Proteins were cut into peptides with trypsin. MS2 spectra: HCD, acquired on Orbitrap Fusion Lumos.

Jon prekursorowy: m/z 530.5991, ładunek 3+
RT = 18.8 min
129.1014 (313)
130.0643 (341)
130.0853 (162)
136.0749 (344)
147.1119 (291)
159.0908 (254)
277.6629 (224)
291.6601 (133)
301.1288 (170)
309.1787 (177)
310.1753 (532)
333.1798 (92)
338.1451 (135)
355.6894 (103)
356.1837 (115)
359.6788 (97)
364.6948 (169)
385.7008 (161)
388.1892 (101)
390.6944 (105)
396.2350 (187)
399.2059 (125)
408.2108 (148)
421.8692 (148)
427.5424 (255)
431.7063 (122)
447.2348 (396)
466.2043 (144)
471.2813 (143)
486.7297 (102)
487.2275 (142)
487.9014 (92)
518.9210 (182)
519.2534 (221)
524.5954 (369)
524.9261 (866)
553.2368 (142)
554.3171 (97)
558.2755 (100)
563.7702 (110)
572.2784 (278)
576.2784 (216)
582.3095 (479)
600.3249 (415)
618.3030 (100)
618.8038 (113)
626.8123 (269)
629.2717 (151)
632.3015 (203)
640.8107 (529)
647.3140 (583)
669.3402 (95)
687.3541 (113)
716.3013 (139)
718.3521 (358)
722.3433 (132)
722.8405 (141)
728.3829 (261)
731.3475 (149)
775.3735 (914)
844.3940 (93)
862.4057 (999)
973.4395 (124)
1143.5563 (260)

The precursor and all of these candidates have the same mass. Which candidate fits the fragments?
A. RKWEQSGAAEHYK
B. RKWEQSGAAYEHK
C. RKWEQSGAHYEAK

A, namely RKWEQSGAAEHYK. Counting the matched b and y ions gives 20 for A, 15 for B and 14 for C.

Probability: 99%
Matched peaks: y1-18 at 129.1014, y1-17 at 130.0853, imm Y at 136.0749, y1 at 147.1119, imm W at 159.0908, b4-18(2+) at 291.6601, int. HY at 301.1288, y2 at 310.1753, int. AEH at 338.1451, b5-18(2+) at 355.6894, b5-17(2+) at 356.1837, y6(2+) at 359.6788, b5(2+) at 364.6948, y7(2+) at 388.1892, b6-18(2+) at 399.2059, b6(2+) at 408.2108, y8(2+) at 431.7063, y3 at 447.2348, b3 at 471.2813, y9-18(2+) at 486.7297, precursor-18(3+) at 524.5954, precursor-17(3+) at 524.9261, b10-17(2+) at 563.7702, b10(2+) at 572.2784, y4 at 576.2784, b4-18 at 582.3095, b4 at 600.3249, b11-17(2+) at 632.3015, b11(2+) at 640.8107, y5 at 647.3140, y6 at 718.3521, b12(2+) at 722.3433, b12(2+) iso1 at 722.8405, b5 at 728.3829, y7 at 775.3735, y8-18 at 844.3940, y8 at 862.4057, y9-17 at 973.4395, b10 at 1143.5563